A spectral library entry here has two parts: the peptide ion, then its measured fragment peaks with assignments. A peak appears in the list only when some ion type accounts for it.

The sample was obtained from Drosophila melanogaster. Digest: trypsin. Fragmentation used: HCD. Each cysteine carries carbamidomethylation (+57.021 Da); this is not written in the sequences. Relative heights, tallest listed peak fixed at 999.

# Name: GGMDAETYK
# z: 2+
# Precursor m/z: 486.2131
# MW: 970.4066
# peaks
104.054 [889] "imm. M"
115.051 [82] "b(2)"
129.103 [255] "y(1)-H2O"
130.087 [93] "y(1)-NH3"
136.076 [68] "imm. Y"
147.113 [179] "y(1)"
159.077 [18] "int. DA-CO"
161.075 [87] "int. GM-CO"
187.072 [19] "int. DA"
189.070 [54] "int. GM"
218.097 [23] "a(3)"
219.081 [31] "int. MD-CO"
246.092 [54] "b(3)"
247.076 [110] "int. MD"
284.125 [19] "int. AET-H2O"
292.166 [22] "y(2)-H2O"
302.136 [27] "int. AET"
304.098 [24] "int. GMD"
310.177 [179] "y(2)"
316.115 [50] "int. DAE"
343.110 [19] "b(4)-H2O"
361.119 [34] "b(4)"
411.226 [170] "y(3)"
417.163 [61] "int. DAET"
429.190 [17] "y(7)(2+)"
522.258 [52] "y(4)-H2O"
540.268 [105] "y(4)"
611.306 [372] "y(5)"
708.323 [57] "y(6)-H2O"
726.334 [999] "y(6)"
857.375 [120] "y(7)"
How sure: 99%

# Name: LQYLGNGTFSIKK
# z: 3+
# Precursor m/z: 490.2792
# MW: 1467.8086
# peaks
101.072 [70] "imm. Q"
120.082 [340] "imm. F"
129.103 [847] "y(1)-H2O"
130.087 [351] "y(1)-NH3"
136.076 [999] "imm. Y"
147.114 [465] "y(1)"
171.114 [52] "int. LG"
201.125 [122] "int. SI"
225.124 [191] "b(2)-NH3"
242.151 [409] "b(2)"
242.187 [60] "int. IK"
249.161 [626] "int. YL-CO"
275.209 [179] "y(2)"
277.156 [172] "int. YL"
388.188 [69] "b(3)-NH3"
388.293 [51] "y(3)"
405.215 [136] "b(3)"
475.326 [155] "y(4)"
532.813 [76] "y(10)(2+)"
622.394 [219] "y(5)"
669.866 [58] "y(12)-NH3(2+)"
780.466 [169] "y(7)"
894.509 [63] "y(8)"
933.522 [86] "y(9)-H2O"
934.505 [171] "y(9)-NH3"
951.530 [577] "y(9)"
1064.613 [107] "y(10)"
How sure: 99%

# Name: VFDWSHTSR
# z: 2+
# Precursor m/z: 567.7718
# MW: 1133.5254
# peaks
110.072 [106] "imm. H"
120.082 [942] "imm. F"
159.092 [219] "imm. W"
175.120 [125] "y(1)"
219.150 [745] "a(2)"
235.109 [51] "int. FD-CO"
247.146 [183] "b(2)"
250.633 [55] "y(4)(2+)"
262.153 [50] "y(2)"
263.104 [97] "int. FD"
274.120 [55] "int. WS"
294.149 [51] "y(5)(2+)"
362.173 [223] "b(3)"
363.200 [164] "y(3)"
387.189 [104] "y(6)(2+)"
444.703 [136] "y(7)(2+)"
500.260 [280] "y(4)"
518.239 [161] "y(8)(2+)"
587.292 [622] "y(5)"
755.362 [47] "y(6)-H2O"
773.373 [617] "y(6)"
888.400 [999] "y(7)"
1035.469 [237] "y(8)"
How sure: 99%

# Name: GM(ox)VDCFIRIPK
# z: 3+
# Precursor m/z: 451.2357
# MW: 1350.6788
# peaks
120.082 [999] "imm. F"
129.103 [402] "y(1)-H2O"
130.087 [55] "y(1)-NH3"
133.044 [70] "imm. C(cam)"
141.066 [191] "b(2)-CH4SO"
147.114 [115] "y(1)"
205.065 [177] "b(2)"
226.156 [428] "y(2)-H2O"
244.167 [248] "y(2)"
429.902 [59] "prec-CH4SO(3+)"
467.272 [80] "y(7)(2+)"
513.352 [80] "y(4)"
524.786 [68] "y(8)(2+)"
574.323 [124] "y(9)(2+)"
626.439 [122] "y(5)"
773.507 [161] "y(6)"
933.539 [83] "y(7)"
1048.567 [71] "y(8)"
How sure: 99%

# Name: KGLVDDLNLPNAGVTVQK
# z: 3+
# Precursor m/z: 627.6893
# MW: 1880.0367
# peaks
101.072 [75] "imm. Q"
129.103 [364] "y(1)-H2O"
130.087 [95] "y(1)-NH3"
147.113 [146] "y(1)"
184.109 [81] "int. PN-CO"
201.124 [95] "int. VT"
212.104 [342] "int. PN"
228.136 [101] "int. LN"
257.162 [126] "y(2)-H2O"
258.146 [184] "y(2)-NH3"
275.173 [169] "y(2)"
283.141 [143] "int. PNA"
374.241 [105] "y(3)"
398.278 [87] "b(4)"
457.260 [332] "y(9)(2+)"
475.290 [257] "y(4)"
513.307 [78] "b(5)"
631.379 [368] "y(6)"
702.418 [330] "y(7)"
741.417 [274] "b(7)"
816.460 [364] "y(8)"
838.434 [281] "b(8)-NH3"
855.461 [999] "b(8)"
896.483 [121] "y(9)-NH3"
913.514 [929] "y(9)"
951.518 [81] "b(9)-NH3"
968.546 [550] "b(9)"
How sure: 99%